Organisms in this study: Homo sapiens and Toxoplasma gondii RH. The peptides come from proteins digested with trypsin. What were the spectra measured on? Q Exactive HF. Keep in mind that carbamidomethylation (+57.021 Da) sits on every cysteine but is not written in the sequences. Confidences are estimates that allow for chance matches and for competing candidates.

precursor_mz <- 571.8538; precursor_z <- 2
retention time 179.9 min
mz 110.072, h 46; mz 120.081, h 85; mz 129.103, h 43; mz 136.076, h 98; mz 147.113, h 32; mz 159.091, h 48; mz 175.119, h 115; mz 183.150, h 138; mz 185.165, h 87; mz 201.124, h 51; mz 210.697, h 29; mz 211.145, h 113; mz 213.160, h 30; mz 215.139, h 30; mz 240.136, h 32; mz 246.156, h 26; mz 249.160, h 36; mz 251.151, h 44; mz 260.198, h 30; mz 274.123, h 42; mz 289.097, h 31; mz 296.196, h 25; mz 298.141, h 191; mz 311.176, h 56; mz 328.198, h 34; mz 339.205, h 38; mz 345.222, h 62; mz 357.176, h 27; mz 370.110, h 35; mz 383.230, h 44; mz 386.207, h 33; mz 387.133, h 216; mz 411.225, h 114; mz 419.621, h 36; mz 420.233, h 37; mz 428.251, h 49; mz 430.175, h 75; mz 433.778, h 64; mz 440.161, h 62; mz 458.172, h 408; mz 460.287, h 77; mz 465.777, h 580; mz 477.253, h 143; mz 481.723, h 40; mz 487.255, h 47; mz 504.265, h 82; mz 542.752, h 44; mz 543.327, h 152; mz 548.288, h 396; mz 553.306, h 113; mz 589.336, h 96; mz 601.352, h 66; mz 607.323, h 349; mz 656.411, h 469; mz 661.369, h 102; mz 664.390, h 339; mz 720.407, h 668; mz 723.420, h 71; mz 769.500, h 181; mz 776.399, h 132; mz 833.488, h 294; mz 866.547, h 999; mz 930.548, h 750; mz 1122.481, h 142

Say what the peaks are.
175.119 y1
185.165 a2
213.160 b2
246.156 y2
433.778 y8-CH4SO^2+
460.287 y4
465.777 y8^2+
543.327 y5-CH4SO
607.323 y5
656.411 y6-CH4SO
720.407 y6
833.488 y7
866.547 y8-CH4SO
930.548 y8

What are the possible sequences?
VLPLIM(ox)LTAR
How sure: 99%
Next best: none